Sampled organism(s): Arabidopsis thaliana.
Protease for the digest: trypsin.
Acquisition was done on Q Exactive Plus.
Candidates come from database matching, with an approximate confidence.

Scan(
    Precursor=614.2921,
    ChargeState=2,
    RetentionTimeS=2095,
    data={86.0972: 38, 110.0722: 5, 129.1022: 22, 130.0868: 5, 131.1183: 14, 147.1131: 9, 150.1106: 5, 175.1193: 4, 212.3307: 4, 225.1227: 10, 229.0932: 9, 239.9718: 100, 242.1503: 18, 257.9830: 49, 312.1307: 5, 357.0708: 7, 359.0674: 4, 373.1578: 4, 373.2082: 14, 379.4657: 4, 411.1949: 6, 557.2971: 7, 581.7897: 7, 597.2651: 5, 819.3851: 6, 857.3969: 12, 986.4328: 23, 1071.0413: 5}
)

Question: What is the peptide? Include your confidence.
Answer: LQEGENPSPEK
Certainty: fairly confident, 90%

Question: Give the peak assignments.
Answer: y1 147.11, y3 373.21, y5 557.30, y8 857.40, y9 986.43, b2 242.15, y1-H2O 129.10, y1-NH3 130.09, b2-NH3 225.12, b4-NH3 411.19, immonium L/I 86.10

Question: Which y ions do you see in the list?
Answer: y1, y3, y5, y8 and y9.

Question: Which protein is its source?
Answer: Uncharacterized protein T13M11.5 (T13M11.5, Q9SYA5), residues 988 to 998; number of other genes with the same peptide: 5.

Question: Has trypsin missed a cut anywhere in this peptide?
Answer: None.